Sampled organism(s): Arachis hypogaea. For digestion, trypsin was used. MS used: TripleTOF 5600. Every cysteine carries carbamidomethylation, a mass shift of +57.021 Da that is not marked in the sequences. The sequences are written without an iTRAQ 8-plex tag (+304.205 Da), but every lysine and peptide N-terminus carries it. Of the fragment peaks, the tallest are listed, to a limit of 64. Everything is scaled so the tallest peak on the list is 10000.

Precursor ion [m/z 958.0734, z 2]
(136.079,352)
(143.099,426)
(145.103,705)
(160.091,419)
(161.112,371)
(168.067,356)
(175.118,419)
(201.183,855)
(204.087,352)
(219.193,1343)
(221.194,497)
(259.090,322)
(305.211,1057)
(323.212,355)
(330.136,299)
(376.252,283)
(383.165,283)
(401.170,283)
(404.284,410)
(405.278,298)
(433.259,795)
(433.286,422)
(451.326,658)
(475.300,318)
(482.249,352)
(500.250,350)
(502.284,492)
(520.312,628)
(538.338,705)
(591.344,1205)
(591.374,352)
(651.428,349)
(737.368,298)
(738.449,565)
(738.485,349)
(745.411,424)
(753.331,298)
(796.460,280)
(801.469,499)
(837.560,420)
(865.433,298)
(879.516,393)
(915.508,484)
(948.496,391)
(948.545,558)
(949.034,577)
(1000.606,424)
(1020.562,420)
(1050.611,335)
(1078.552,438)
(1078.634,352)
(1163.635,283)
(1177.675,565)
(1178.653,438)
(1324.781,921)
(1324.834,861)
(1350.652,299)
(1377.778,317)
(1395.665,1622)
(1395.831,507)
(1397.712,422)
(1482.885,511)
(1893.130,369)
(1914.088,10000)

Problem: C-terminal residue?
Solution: K, lysine.

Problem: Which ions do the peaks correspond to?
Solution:
y1 451.326
y3 651.428
y4 738.485
y6 1000.606
y9 1324.781
y10 1395.831
y11 1482.885
b2 520.312
b3 591.344
b5 801.469
b6 915.508
b8 1177.675
b10 1377.778
b2-18 502.284
a1 405.278
immonium Y 136.079

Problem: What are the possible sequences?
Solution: QSAPLNYVSISK, 99%

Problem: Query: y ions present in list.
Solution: y1, y3, y4, y6, y9, y10 and y11.

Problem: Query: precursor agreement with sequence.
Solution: The theoretical value, m/z 958.0591, yields a relative error of +15.0 ppm.

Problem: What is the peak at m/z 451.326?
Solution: m/z 451.326, ion y1, the last residue (K), charge 1+.